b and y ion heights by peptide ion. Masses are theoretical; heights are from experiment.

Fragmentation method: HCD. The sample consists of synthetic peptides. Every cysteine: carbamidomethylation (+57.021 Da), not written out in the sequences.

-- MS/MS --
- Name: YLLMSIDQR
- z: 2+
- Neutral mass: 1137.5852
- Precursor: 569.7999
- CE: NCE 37
# ProductMz,intensity,ion
175.119,11,y1
277.155,59,b2
303.178,100,y2
390.239,6,b3
418.204,6,y3
531.289,6,y4
618.321,46,y5
749.361,54,y6
862.445,71,y7
975.529,8,y8

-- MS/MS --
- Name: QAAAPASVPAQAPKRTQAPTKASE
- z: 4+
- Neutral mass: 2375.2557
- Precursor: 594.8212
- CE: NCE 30
# ProductMz,intensity,ion
148.060,2,y1
200.103,39,b2
235.092,2,y2
271.140,44,b3
342.177,13,b4
434.225,1,y4
560.972,27,y16³⁺
593.995,2,y17³⁺
623.006,4,y18³⁺
632.325,3,y6
646.685,3,y19³⁺
657.362,7,y12²⁺
679.036,100,y20³⁺
692.881,5,y13²⁺
702.715,10,y21³⁺
726.394,1,y22³⁺
756.910,4,y14²⁺
792.429,4,y15²⁺
840.955,100,y16²⁺
890.489,5,y17²⁺
934.005,18,y18²⁺
969.524,9,y19²⁺
1018.050,3,y20²⁺
1313.717,1,y12

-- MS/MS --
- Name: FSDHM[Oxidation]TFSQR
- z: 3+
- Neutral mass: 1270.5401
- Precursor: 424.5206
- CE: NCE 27
# ProductMz,intensity,ion
175.119,14,y1
195.608,2,y3²⁺
235.108,7,b2
244.100,1,b4²⁺
303.178,10,y2
317.618,4,b5²⁺
368.142,2,b6²⁺
390.210,75,y3
461.714,55,y7²⁺
519.227,21,y8²⁺
537.278,37,y4
562.743,100,y9²⁺
634.229,2,b5
638.326,48,y5
735.277,7,b6
785.361,27,y6
922.420,2,y7

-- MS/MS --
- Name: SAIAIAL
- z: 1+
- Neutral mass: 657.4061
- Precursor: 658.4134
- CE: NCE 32
# ProductMz,intensity,ion
132.102,3,y1
159.076,5,b2
203.139,12,y2
272.160,62,b3
316.223,3,y3
343.198,100,b4
456.282,17,b5
527.319,4,b6

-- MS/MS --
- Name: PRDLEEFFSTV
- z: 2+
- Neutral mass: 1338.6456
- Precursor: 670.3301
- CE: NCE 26
# ProductMz,intensity,ion
118.086,9,y1
219.134,67,y2
254.161,5,b2
306.166,23,y3
369.188,5,b3
370.682,5,b6²⁺
444.217,16,b7²⁺
453.234,6,y4
482.272,4,b4
517.751,17,b8²⁺
561.267,9,b9²⁺
611.315,9,b5
611.791,3,b10²⁺
740.357,41,b6
887.426,97,b7
1034.494,100,b8
1121.526,55,b9
1222.574,13,b10

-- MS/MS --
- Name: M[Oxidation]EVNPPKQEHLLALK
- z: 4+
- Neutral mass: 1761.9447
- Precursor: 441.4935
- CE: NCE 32
# ProductMz,intensity,ion
147.113,78,y1
222.663,1,y4²⁺
260.197,38,y2
277.085,10,b2
279.205,5,y5²⁺
331.234,45,y3
347.734,8,y6²⁺
376.154,9,b3
392.908,12,y10³⁺
402.857,5,b10³⁺
412.255,2,y7²⁺
425.259,100,y11³⁺
440.552,3,b11³⁺
444.318,67,y4
463.273,10,y12³⁺
470.731,3,b8²⁺
476.285,3,y8²⁺
478.247,3,b12³⁺
490.197,6,b4
496.296,3,y13³⁺
535.253,22,b9²⁺
540.332,14,y9²⁺
557.402,35,y5
587.249,1,b5
588.859,72,y10²⁺
603.782,8,b10²⁺
637.385,93,y11²⁺
660.324,3,b11²⁺
694.461,5,y6
823.504,5,y7
951.562,6,y8
1069.498,6,b9
1079.657,3,y9
1176.710,3,y10

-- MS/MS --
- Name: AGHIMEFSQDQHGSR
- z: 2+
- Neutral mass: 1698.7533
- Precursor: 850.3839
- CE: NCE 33
# ProductMz,intensity,ion
175.119,5,y1
262.151,2,y2
266.125,100,b3
319.172,8,y3
379.209,35,b4
456.231,7,y4
510.249,15,b5
531.242,2,y9²⁺
584.290,27,y5
639.292,14,b6
661.283,3,y11²⁺
699.317,7,y6
717.825,6,y12²⁺
786.360,30,b7
814.865,5,y14²⁺
827.375,7,y7
873.392,3,b8
914.407,22,y8
1001.451,1,b9
1061.476,29,y9
1116.478,4,b10
1190.518,29,y10
1244.536,2,b11
1321.559,73,y11
1381.595,1,b12
1434.643,23,y12